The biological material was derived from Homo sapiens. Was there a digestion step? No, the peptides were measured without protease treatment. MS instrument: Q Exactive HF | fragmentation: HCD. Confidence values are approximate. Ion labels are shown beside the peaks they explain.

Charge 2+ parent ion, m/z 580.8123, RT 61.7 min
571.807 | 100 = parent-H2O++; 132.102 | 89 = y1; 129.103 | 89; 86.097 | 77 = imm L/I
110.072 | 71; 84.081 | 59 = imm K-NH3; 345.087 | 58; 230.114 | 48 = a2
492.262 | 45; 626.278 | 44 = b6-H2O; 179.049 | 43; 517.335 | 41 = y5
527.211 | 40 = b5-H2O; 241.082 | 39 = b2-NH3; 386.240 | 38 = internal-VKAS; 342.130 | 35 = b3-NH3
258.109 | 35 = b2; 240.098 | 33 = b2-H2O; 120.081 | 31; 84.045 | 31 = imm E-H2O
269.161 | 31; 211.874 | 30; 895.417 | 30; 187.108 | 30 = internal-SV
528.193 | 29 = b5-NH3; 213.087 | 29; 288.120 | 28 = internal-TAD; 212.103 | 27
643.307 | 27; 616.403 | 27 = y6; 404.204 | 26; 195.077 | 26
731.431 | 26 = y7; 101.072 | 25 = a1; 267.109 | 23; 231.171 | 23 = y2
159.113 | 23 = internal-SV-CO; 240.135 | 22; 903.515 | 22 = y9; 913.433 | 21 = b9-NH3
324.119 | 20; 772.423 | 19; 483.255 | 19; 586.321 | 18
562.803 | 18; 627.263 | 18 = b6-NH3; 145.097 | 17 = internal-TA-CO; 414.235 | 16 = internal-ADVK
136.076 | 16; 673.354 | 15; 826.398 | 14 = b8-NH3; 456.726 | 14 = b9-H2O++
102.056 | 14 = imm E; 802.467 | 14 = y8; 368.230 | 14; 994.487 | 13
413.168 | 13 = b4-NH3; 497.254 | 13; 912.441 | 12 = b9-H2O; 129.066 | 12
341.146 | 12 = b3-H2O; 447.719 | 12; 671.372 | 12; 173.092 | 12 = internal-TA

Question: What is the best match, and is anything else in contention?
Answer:
1) QETADVKASVL 99%

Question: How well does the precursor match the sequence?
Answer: The theoretical value, m/z 580.8115, yields a relative error of +1.4 ppm.

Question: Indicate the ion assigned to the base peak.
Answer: m/z 571.807, ion parent-H2O++, the whole peptide after loss of water.